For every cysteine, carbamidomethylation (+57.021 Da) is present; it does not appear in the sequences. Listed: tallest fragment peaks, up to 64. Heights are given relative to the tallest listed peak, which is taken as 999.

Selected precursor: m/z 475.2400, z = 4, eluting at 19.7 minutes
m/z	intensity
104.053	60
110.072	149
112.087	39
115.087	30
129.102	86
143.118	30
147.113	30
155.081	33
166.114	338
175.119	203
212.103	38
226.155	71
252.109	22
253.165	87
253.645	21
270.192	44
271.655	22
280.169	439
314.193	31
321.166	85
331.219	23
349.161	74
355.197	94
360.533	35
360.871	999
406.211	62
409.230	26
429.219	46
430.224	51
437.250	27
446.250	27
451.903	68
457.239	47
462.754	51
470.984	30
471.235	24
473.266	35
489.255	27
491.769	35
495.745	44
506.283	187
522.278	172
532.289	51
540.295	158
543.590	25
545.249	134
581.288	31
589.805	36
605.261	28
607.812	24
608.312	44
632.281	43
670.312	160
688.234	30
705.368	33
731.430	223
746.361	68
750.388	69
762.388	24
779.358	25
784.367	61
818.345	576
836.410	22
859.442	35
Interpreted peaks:
* 175.119 = y1
* 331.219 = y2
* 166.114 = y2 2+
* 446.250 = y3
* 280.169 = y4 2+
* 406.211 = y6 2+
* 360.871 = y8 3+
* 451.903 = y11 3+
* 543.590 = y13 3+
* 270.192 = b2
* 430.224 = b3
* 545.249 = b4
* 632.281 = b5
* 818.345 = b7
* 670.312 = b11 2+
* 784.367 = b13 2+
* 314.193 = y2-NH3
* 429.219 = y3-NH3
* 271.655 = y4-NH3 2+
* 532.289 = y8-NH3 2+
* 589.805 = y9-NH3 2+
* 253.165 = b2-NH3
* 470.984 = parent-NH3 4+
* 522.278 = int(DLRH)
* 110.072 = Imm-H
* 112.087 = Imm-R-NH3
* 471.235 = parent-NH3 4+ isotope
Top hit: LRCDSADLRHDIDRR (prob. 0.99)
PTMs: only the fixed ones
Mass error: -1.5 ppm
Matched intensity: 66%
Species: Homo sapiens
Precursor neutral mass: 1896.931 Da
Residues whose order the peaks leave open: L1-R2, A6-D7, L8-R9, H10-D11

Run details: Organism(s): Homo sapiens. Sample details: strain: HEK293; material: cells; extract: total proteome; method: SILAC labelling; fraction: 08. Proteins were subjected to digestion with trypsin. Peptide fragmentation: HCD.